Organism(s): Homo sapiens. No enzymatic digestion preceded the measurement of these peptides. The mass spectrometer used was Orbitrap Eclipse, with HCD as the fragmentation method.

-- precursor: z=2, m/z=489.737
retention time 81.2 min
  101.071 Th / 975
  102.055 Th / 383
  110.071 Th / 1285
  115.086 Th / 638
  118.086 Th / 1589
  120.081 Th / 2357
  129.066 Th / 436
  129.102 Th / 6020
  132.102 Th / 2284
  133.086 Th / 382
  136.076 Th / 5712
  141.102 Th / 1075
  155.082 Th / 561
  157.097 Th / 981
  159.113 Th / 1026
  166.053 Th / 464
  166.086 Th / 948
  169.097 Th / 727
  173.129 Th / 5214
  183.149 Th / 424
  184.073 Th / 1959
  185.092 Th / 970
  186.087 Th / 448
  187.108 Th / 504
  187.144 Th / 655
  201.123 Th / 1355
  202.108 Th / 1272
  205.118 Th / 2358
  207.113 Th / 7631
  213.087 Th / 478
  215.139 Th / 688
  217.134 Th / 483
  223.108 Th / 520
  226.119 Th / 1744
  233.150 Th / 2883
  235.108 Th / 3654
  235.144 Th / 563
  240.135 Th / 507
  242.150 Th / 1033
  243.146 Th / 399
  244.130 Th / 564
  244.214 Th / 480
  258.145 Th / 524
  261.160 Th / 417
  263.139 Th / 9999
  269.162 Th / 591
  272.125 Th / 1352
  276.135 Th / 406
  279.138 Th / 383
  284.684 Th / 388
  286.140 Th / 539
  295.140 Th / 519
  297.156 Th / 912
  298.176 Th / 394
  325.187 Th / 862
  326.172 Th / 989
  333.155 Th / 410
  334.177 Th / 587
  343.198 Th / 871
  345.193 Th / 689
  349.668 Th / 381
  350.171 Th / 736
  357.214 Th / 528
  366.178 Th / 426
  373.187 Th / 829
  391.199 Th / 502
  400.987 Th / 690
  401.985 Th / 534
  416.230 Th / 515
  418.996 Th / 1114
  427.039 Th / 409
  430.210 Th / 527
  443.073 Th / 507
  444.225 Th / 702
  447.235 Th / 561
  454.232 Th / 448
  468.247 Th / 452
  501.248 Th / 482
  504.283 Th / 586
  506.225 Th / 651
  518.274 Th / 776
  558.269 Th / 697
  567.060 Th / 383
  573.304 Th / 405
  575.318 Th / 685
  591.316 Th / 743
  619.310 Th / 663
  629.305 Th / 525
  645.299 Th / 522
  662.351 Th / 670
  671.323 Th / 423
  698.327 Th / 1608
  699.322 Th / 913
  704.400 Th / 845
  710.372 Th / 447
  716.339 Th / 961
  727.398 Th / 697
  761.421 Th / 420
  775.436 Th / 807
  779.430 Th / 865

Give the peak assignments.
166.086,y1
263.139,y2
350.171,y3
169.097,b2
226.119,b3
297.156,b4
444.225,b5
501.248,b6
629.305,b7
716.339,b8
698.327,b8-H2O
141.102,a2
269.162,a4
416.230,a5
276.135,internal GAF
333.155,internal FGQ
373.187,internal PGAF
430.210,internal PGAFG
558.269,internal PGAFGQ
101.071,Q immonium
120.081,F immonium

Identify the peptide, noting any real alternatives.
APGAFGQSPF (high)